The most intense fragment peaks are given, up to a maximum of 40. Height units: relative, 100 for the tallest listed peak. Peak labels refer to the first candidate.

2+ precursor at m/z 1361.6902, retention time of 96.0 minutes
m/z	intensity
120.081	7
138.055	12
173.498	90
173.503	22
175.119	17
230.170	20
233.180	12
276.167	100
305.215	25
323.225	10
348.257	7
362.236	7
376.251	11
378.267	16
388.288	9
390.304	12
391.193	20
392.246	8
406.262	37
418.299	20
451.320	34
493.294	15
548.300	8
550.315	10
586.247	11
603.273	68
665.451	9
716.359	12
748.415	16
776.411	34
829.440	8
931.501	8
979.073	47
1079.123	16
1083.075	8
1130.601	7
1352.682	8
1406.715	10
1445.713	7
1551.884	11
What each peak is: y1 +R (175.119); y2 +T (276.167); y3 +D (391.193); y5 +PD (603.273); y6 +I (716.359); y7 +L (829.440); y10 +TSL (1130.601); y12 +EF (1406.715); b1 +(+304.21)-T (406.262); b2 +S (493.294); b3 +G (550.315); b5 +PE (776.411); b11 (1445.713); y5-NH3 (586.247); a1 (378.267); a5 (748.415); p-H2O++ (1352.682); immonium F (120.081); whole tag (305.215)
First choice: (+304.21)-TSGPEPQSLDEFTSLLIPDDTR - 0.99
Modified residues: a TMTpro tag on the N-terminus | Explained intensity: 53% | Cleavages seen: 13 of 21 | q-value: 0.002

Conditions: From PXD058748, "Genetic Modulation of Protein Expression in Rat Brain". The sample was taken from Rattus norvegicus. Experimental condition: material: whole brain. Enzymatic digestion was performed using trypsin. Instrument used: Orbitrap Fusion. Fragmentation used: HCD.